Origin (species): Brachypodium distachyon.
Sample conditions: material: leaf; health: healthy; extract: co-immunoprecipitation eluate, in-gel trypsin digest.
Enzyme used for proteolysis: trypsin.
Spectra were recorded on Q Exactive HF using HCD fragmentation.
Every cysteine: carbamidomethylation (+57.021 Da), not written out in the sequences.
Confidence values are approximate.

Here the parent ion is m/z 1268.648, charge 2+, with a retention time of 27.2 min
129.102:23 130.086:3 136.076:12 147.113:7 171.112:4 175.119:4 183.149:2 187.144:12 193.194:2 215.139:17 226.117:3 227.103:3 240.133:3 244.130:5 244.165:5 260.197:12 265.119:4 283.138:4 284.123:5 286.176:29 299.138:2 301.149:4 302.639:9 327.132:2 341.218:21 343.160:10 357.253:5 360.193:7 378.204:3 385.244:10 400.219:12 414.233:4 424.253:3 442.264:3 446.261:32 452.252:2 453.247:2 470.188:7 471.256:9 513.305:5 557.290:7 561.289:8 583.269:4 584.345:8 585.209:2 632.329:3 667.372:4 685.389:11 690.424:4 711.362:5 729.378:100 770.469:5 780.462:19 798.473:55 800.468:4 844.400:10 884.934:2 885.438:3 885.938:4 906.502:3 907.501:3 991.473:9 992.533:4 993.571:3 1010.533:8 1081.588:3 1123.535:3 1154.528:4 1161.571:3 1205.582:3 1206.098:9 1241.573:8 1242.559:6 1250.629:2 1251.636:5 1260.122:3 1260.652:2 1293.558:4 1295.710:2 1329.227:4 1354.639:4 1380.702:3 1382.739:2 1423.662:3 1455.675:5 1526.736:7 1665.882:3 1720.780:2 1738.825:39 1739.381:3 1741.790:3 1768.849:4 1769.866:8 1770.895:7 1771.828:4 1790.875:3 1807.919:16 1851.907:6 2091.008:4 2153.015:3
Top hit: TIAVGDKLPDATLSYFDPADGELK - 99%
Chemical formula: C114H178N26O39 | Calculated mass: 2535.2745 Da | Backbone bonds with an ion: 20 of 23 | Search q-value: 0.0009 | Protein: Glutaredoxin-dependent peroxiredoxin (LOC100844889, I1HY81) | Protein positions: 64-87 | Taxon: Brachypodium distachyon | Measured neutral mass: 2535.281 Da | Residues whose order the peaks leave open: T1-I2, P9-D10, G21-E22
Peak labels: 147.113 -> y1, 260.197 -> y2, 446.261 -> y4, 561.289 -> y5, 632.329 -> y6, 729.378 -> y7, 844.400 -> y8, 991.473 -> y9, 1154.528 -> y10, 1241.573 -> y11, 1354.639 -> y12, 1455.675 -> y13, 1526.736 -> y14, 1738.825 -> y16, 1851.907 -> y17, 1161.571 -> y22²⁺, 215.139 -> b2, 286.176 -> b3, 385.244 -> b4, 442.264 -> b5, 557.290 -> b6, 685.389 -> b7, 798.473 -> b8, 1010.533 -> b10, 1081.588 -> b11, 1295.710 -> b13, 1382.739 -> b14, 1807.919 -> b17, 2091.008 -> b20, 129.102 -> y1-H2O, 130.086 -> y1-NH3, 711.362 -> y7-H2O, 1720.780 -> y16-H2O, 424.253 -> b5-H2O, 667.372 -> b7-H2O, 780.462 -> b8-H2O, 992.533 -> b10-H2O, 1790.875 -> b17-NH3, 187.144 -> a2, 1260.122 -> p-NH3²⁺, 171.112 -> int(AV), 244.130 -> int(DK), 284.123 -> int(PDA), 301.149 -> int(GDK), 341.218 -> int(IAVG), 343.160 -> int(AVGD), 400.219 -> int(VGDK), 414.233 -> int(GDKL), 470.188 -> int(PADGE), 583.269 -> int(PADGEL), 136.076 -> Y immonium